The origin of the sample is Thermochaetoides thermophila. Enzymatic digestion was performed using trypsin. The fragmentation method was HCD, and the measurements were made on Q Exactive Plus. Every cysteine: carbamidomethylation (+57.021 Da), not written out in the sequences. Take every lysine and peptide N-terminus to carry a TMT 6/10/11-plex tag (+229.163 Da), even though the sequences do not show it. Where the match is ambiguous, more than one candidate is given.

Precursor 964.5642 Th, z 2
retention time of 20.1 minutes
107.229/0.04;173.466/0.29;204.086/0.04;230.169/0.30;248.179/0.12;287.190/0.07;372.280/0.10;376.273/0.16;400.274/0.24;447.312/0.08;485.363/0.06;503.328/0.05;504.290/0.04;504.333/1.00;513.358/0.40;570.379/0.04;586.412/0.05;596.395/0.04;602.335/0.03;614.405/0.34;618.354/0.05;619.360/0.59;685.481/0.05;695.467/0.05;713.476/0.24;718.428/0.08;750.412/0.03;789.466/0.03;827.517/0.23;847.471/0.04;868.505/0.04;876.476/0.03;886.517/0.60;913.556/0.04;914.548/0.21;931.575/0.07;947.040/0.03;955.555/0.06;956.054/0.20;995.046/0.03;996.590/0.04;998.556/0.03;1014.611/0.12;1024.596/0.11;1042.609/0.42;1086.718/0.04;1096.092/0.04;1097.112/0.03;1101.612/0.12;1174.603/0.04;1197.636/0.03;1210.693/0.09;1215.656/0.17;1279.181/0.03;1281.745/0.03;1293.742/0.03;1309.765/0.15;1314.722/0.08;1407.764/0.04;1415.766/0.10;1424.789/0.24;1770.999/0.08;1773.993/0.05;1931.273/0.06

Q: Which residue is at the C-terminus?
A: Lysine, symbol K.

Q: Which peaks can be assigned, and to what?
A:
y1 376.273
y2 447.312
y3 504.333
y4 619.360
y5 718.428
y6 789.466
y7 886.517
y9 1101.612
y10 1215.656
y11 1314.722
y12 1415.766
b1 287.190
b2 400.274
b3 513.358
b4 614.405
b5 713.476
b6 827.517
b7 914.548
b8 1042.609
b10 1210.693
b11 1309.765
b12 1424.789
y4-NH3 602.335
y10-H2O 1197.636
b4-H2O 596.395
b5-H2O 695.467
b8-H2O 1024.596
b12-NH3 1407.764
a2 372.280
a3 485.363
a4 586.412
a5 685.481
a8 1014.611
parent-H2O^2 955.555
parent-NH3^2 956.054
cleaved tag 230.169

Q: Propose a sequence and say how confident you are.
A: GLITVNSQPAVN(+0.98)GAK (secure, 99%)

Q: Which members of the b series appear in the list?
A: b1, b2, b3, b4, b5, b6, b7, b8, b10, b11 and b12.

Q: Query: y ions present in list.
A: y1, y2, y3, y4, y5, y6, y7, y9, y10, y11 and y12.